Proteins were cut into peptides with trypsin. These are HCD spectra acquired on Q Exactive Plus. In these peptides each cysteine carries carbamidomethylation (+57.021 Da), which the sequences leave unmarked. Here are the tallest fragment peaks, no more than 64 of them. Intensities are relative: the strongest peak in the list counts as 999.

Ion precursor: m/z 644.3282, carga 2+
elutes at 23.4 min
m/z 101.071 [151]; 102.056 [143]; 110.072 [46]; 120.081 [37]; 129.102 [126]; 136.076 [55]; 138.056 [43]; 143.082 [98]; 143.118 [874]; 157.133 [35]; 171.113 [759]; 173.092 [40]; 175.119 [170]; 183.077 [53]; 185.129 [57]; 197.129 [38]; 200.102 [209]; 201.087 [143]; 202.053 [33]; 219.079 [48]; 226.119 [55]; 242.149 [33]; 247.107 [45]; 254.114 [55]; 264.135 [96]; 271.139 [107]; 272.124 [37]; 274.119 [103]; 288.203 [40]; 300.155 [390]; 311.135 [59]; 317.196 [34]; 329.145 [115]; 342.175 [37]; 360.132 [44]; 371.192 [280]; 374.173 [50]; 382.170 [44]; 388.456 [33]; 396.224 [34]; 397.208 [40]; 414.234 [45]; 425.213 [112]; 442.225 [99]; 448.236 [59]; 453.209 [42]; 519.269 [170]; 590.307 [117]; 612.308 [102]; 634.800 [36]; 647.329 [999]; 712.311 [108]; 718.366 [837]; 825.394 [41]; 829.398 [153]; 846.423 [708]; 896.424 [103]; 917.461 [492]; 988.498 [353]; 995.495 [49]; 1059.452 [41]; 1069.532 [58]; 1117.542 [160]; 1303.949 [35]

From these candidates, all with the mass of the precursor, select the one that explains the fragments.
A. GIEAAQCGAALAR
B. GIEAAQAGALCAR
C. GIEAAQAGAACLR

C, namely GIEAAQAGAACLR. In terms of matched b and y ions, the counts are 10 for A, 13 for B and 15 for C.

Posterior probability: 99%
Peak identities: y1 (175.119); y2 (288.203); y3 (448.236); y4 (519.269); y5 (590.307); y6 (647.329); y7 (718.366); y8 (846.423); y9 (917.461); y10 (988.498); y11 (1117.542); b2 (171.113); b3 (300.155); b4 (371.192); b5 (442.225); y8-17 (829.398); a2 (143.118); a5 (414.234); internal-AA (143.082); internal-EA-28 (173.092); internal-EA-18 (183.077); internal-AQ (200.102); internal-EA (201.087); internal-EAA-18 (254.114); internal-AAQ (271.139); internal-EAA (272.124); internal-AAQA (342.175); internal-GAAC (360.132); Imm-Q (101.071); Imm-E (102.056)